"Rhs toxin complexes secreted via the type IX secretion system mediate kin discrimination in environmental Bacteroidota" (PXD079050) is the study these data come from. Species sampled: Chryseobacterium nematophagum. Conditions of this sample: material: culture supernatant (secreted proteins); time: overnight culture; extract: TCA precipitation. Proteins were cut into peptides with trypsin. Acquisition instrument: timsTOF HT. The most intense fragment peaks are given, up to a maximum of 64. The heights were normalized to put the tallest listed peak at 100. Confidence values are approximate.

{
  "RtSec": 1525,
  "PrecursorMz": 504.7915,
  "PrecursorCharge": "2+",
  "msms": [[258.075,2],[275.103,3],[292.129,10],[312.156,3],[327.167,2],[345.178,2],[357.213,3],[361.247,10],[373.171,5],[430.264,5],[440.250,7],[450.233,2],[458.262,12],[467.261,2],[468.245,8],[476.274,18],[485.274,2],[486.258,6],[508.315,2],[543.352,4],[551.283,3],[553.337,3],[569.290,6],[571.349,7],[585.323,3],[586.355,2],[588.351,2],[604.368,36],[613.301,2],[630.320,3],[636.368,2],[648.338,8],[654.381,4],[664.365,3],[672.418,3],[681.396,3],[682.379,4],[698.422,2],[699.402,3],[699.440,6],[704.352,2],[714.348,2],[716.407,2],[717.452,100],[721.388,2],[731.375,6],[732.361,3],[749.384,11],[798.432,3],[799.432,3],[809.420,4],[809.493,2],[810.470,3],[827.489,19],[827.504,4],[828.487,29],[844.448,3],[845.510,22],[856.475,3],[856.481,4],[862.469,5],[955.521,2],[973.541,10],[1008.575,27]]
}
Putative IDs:
1) YQIKITDK, probability 99%
Modified residues: none | Chemical formula: C46H77N11O14 | Precursor error: +3.3 ppm | Explained intensity: 57% | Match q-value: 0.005 | Source protein: Coproporphyrinogen-III oxidase (hemN, A0A3M7LB87) | Cleavage: one end was not made by the enzyme | Order not shown by the fragments: I5-D7
What each peak is:
ion	m/z
b(2)-NH3	275.103
b(2)	292.129
y(3)-H2O	345.178
y(4)-H2O	458.262
y(4)	476.274
y(5)-H2O	586.355
y(5)	604.368
y(6)-H2O	699.440
y(6)	717.452
y(7)-H2O	827.504
y(7)-NH3	828.487
y(7)	845.510
b(7)	862.469
precursor	1008.575